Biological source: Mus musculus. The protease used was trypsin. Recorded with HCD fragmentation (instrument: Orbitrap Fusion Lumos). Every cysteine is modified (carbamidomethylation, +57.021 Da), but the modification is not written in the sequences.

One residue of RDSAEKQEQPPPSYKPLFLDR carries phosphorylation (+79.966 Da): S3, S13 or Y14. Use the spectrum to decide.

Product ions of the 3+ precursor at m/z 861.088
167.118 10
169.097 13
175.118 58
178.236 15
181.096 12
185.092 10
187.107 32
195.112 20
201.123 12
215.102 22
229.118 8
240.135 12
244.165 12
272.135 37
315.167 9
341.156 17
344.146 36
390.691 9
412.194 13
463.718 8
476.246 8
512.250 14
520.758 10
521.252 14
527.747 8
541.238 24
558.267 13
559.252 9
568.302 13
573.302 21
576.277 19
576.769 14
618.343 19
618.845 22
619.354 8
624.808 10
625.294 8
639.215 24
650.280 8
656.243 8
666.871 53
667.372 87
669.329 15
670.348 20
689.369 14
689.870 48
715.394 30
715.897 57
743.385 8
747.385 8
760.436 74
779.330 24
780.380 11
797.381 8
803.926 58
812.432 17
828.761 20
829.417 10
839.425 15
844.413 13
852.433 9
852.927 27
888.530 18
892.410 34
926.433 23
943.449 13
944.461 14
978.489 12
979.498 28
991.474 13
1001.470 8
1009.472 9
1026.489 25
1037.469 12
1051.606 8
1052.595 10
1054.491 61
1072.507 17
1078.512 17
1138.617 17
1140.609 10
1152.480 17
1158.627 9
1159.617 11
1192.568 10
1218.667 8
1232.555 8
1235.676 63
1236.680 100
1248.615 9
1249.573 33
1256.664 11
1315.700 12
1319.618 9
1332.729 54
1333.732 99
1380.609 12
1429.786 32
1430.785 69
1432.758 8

It is S3, and not S13, that fits y11 2+ at 666.871, y10 at 1235.676 and y11 at 1332.729. The ion evidence from y11 2+ at 666.871, y10 at 1235.676 and y11 at 1332.729 matches a modified S3 and not a modification on Y14. The modification is assigned to S3: RDS[+79.9663]AEKQEQPPPSYKPLFLDR.

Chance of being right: 99%
Assigned peaks: 760.436 is y6, 1235.676 is y10, 1054.491 is b9-H3PO4, 175.118 is y1, 1332.729 is y11, 666.871 is y11 2+, 272.135 is b2, 1429.786 is y12, 715.394 is y12 2+, 541.238 is b5-H3PO4, 639.215 is b5, 926.433 is b8-H3PO4, 618.845 is y10 2+ M+1, 573.302 is internal-PPSYK, 618.343 is y10 2+, 576.277 is b10-H3PO4 2+, 888.530 is y7, 1152.480 is b9, 1138.617 is y9, 341.156 is b3-H3PO4, 669.329 is b6-H3PO4, 412.194 is b4-H3PO4, 1315.700 is y11-NH3, 624.808 is b11-H3PO4 2+, 797.381 is b7-H3PO4, 1051.606 is y8, 527.747 is b9-H3PO4 2+, 463.718 is b8-H3PO4 2+